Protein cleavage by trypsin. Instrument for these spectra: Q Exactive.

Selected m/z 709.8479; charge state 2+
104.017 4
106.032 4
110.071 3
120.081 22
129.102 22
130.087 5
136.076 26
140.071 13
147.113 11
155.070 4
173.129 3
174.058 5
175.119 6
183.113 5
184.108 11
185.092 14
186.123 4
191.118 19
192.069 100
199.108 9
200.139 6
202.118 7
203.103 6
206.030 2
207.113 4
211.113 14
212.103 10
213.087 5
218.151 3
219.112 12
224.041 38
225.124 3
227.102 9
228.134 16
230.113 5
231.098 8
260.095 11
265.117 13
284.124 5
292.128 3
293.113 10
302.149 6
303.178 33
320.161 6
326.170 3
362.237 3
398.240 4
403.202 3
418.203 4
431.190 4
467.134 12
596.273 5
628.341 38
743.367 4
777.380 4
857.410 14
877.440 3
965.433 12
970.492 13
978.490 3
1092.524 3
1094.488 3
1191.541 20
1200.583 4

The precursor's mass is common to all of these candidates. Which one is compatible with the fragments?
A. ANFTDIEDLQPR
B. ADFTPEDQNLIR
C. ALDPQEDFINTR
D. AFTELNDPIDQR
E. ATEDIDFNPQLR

AFTELNDPIDQR, choice D. Counting the matched b and y ions gives 2 for A, 1 for B, 1 for C, 10 for D and 1 for E.

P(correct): 0.99
Ions assigned: 628.341 is y5, 303.178 is y2, 120.081 is immonium F, 191.118 is a2, 857.410 is y7, 970.492 is y8, 219.112 is b2, 302.149 is b3-18, 175.119 is y1, 320.161 is b3, 418.203 is y3, 431.190 is b4-18, 1200.583 is y10, 743.367 is y6, 326.170 is internal-DPI